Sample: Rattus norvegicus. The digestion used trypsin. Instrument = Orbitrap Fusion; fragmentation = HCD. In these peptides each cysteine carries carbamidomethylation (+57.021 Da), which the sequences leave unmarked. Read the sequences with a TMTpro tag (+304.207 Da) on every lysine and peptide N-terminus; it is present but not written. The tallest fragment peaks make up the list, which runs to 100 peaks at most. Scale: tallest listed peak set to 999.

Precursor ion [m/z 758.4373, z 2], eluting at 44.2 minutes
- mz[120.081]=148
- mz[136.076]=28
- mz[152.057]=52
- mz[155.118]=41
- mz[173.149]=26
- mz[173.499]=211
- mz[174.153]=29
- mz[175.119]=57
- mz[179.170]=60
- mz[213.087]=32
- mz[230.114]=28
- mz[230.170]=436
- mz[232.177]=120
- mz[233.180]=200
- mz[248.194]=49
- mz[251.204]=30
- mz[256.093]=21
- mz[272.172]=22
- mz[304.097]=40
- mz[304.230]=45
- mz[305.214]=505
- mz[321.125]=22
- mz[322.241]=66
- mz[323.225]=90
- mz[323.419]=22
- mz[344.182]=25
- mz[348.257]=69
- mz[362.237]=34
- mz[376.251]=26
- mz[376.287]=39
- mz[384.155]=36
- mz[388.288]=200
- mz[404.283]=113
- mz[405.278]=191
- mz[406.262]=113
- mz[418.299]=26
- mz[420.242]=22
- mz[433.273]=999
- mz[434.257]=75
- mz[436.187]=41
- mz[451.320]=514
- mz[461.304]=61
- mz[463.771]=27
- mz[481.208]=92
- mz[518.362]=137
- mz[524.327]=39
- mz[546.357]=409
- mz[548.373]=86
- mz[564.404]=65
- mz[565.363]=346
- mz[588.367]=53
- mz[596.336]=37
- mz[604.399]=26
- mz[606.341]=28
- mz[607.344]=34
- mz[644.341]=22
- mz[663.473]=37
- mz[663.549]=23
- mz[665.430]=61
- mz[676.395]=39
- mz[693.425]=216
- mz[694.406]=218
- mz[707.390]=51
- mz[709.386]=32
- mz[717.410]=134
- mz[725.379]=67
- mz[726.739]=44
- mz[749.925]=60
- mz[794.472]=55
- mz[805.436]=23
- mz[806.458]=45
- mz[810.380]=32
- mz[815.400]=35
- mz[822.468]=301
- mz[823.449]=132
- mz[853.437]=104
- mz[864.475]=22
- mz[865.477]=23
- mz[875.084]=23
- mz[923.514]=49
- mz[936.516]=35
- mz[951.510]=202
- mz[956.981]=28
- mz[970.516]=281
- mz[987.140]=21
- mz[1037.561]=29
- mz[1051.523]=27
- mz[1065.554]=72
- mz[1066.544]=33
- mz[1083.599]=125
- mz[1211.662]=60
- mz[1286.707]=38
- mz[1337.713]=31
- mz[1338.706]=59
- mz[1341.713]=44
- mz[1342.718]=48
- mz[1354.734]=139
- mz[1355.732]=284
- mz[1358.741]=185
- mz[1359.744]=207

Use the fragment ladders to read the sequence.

The neutral mass is 1514.860 Da for the 2+ precursor at m/z 758.4373.

Start at 19.018 (water plus a proton) and follow the y series from the C-terminus:
y1 451.320: +432.302 = K(+304.21)
y2 565.363: +114.043 = N
y3 694.406: +129.043 = E
y4 823.449: +129.043 = E
y5 970.516: +147.067 = F
y6 1083.599: +113.083 = L/I
Intact peptide (MH+) less the final y ion: 432.27 = Q with the terminal +304.21

b ladder, read from the N-terminal end, beginning with a proton (1.007):
b1 433.273: +432.266 = Q with the terminal +304.21
b2 546.357: +113.084 = L/I
b3 693.425: +147.068 = F
b4 822.468: +129.043 = E
b5 951.510: +129.042 = E
b6 1065.554: +114.044 = N
From the end of the b ladder to the whole peptide (MH+, less water): 432.30 = K(+304.21)

The spectrum is assigned to QIFEENK, calculated mass 1514.859 Da. The mass differences alone cannot distinguish L from I.

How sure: 0.99
Labelled peaks:
- 451.32: y1
- 565.36: y2
- 694.41: y3
- 823.45: y4
- 970.52: y5
- 1083.60: y6
- 433.27: b1
- 546.36: b2
- 693.43: b3
- 822.47: b4
- 951.51: b5
- 1065.55: b6
- 676.40: b3-17
- 805.44: b4-17
- 405.28: a1
- 518.36: a2
- 665.43: a3
- 794.47: a4
- 923.51: a5
- 1037.56: a6
- 749.93: prec-17^2
- 120.08: immonium F
- 305.21: whole tag